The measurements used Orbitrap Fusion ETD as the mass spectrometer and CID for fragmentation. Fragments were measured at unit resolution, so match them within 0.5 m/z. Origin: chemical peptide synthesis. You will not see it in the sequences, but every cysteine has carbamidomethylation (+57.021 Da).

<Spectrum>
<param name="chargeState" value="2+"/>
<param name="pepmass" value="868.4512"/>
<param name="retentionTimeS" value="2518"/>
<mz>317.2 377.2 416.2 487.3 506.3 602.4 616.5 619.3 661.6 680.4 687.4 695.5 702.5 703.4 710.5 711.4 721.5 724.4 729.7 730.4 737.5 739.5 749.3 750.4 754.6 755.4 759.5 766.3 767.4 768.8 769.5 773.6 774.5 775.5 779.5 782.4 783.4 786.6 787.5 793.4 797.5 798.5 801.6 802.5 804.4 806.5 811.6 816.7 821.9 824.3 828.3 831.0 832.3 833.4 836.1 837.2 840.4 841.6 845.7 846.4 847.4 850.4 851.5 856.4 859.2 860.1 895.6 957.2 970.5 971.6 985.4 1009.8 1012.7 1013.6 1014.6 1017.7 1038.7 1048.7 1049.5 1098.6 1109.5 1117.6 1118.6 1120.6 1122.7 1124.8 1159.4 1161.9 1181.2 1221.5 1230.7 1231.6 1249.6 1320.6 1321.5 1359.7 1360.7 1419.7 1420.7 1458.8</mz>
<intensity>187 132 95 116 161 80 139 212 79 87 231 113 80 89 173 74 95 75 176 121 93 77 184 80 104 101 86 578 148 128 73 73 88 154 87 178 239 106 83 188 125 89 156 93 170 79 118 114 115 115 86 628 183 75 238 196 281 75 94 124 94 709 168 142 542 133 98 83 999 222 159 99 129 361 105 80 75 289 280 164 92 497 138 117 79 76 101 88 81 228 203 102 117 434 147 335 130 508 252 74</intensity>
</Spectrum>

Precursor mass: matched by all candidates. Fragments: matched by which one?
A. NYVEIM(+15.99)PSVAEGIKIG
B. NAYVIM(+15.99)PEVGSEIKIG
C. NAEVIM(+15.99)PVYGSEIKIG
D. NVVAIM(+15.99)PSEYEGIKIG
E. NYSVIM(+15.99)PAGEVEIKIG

Answer: A
How many b and y ions does each candidate match? 23 for A, 8 for B, 9 for C, 12 for D and 11 for E.

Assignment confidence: confident
Explained peaks:
* 317.2 = y3
* 487.3 = y5
* 616.5 = y6
* 687.4 = y7
* 786.6 = y8
* 970.5 = y10
* 1117.6 = y11
* 1230.7 = y12
* 1359.7 = y13
* 680.4 = y13++
* 1458.8 = y14
* 811.6 = y15++
* 377.2 = b3
* 506.3 = b4
* 619.3 = b5
* 766.3 = b6
* 1120.6 = b10
* 1249.6 = b11
* 1419.7 = b13
* 831.0 = b15++
* 769.5 = y8-NH3
* 856.4 = y9-NH3
* 749.3 = b6-NH3
* 846.4 = b7-NH3
* 859.2 = parent-H2O++
* 750.4 = b6-NH3 13C
* 767.4 = b6 13C
* 971.6 = y10 13C
* 1118.6 = y11 13C
* 1360.7 = y13 13C
* 1420.7 = b13 13C